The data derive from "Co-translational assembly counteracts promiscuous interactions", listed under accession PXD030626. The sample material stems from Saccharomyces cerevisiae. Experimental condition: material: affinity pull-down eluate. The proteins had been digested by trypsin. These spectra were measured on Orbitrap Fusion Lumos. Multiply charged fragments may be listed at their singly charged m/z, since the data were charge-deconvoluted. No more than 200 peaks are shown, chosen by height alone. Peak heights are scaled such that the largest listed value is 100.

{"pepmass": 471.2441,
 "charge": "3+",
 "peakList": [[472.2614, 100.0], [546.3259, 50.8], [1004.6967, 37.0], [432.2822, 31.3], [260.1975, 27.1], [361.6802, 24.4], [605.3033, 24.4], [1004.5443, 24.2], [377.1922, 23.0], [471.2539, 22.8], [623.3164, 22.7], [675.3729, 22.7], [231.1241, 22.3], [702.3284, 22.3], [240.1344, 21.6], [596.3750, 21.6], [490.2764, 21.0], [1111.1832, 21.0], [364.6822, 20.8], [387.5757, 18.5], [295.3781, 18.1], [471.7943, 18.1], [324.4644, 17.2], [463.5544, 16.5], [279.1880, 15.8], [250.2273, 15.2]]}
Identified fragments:
m/z 260.1975: y2+
m/z 432.2822: y4+
m/z 546.3259: y5+
m/z 675.3729: y6+
m/z 623.3164: b5+
m/z 240.1344: b2-H2O+
m/z 377.1922: b3-H2O+
m/z 490.2764: b4-H2O+
m/z 605.3033: b5-H2O+
First choice: EKHLDNENATIK
How sure: 0.90
Close rivals: none close
Formula: C59H98N18O22
Calculated mass: 1410.7103 Da
Matched intensity: 36%
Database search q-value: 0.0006
Protein match: Transcriptional regulatory protein UME1 (UME1, Q03010)
Precursor neutral mass: 1410.710 Da
Order not fixed by the main ion series: E1-D5, A9-T10, I11-K12